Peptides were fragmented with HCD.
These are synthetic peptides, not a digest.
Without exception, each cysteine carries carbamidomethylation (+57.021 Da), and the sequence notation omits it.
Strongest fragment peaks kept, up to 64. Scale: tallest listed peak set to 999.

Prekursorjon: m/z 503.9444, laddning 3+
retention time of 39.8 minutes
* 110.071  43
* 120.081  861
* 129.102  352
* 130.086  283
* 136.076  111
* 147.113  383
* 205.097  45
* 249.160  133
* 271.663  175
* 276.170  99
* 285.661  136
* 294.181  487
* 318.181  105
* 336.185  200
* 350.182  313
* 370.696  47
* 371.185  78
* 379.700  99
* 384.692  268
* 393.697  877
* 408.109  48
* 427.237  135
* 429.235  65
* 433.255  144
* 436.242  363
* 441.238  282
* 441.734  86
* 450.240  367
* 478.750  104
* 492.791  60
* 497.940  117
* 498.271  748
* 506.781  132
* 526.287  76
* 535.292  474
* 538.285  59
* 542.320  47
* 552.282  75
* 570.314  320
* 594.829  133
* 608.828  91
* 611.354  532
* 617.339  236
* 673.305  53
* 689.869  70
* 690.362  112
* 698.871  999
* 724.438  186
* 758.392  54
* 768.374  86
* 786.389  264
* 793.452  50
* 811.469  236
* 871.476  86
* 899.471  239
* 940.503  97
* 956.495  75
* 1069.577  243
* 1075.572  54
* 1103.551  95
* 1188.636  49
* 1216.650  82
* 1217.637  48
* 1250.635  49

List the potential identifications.
IYRHESLLGFFK
Est. probability: 0.99

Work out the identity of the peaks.
698.871: y11++, 393.697: b6++, 120.081: immonium F, 498.271: y4+, 611.354: y5+, 294.181: y2+, 535.292: b9++, 147.113: y1+, 450.240: b7++, 129.102: y1-H2O+, 570.314: b4+, 350.182: b5++, 130.086: y1-NH3+, 441.238: b7-H2O++, 384.692: b6-H2O++, 786.389: b6+, 1069.577: b9+, 899.471: b7+, 811.469: y7+, 617.339: y10++, 724.438: y6+, 433.255: b3+, 285.661: b4++, 249.160: a2+, 506.781: b8++, 497.940: p-H2O+++, 690.362: y11-NH3++, 136.076: immonium Y, 318.181: LGF internal, 276.170: y2-H2O+, 940.503: y8+, 608.828: b10++, 768.374: b6-H2O+, 871.476: a7+, 1216.650: b10+, 526.287: b9-H2O++, 689.869: y11-H2O++, 758.392: a6+, 793.452: y7-H2O+, 542.320: a4+, 205.097: GF internal, 110.071: immonium H

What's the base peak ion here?
Peak at m/z 698.871, assigned y11++: the last 11 residues (YRHESLLGFFK), charge 2+.

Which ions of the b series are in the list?
b3, b4, b5, b6, b7, b8, b9 and b10.

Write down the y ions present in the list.
y1, y2, y4, y5, y6, y7, y8, y10 and y11.

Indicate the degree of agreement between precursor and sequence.
Theoretical m/z = 503.9453, thus error = -1.7 ppm.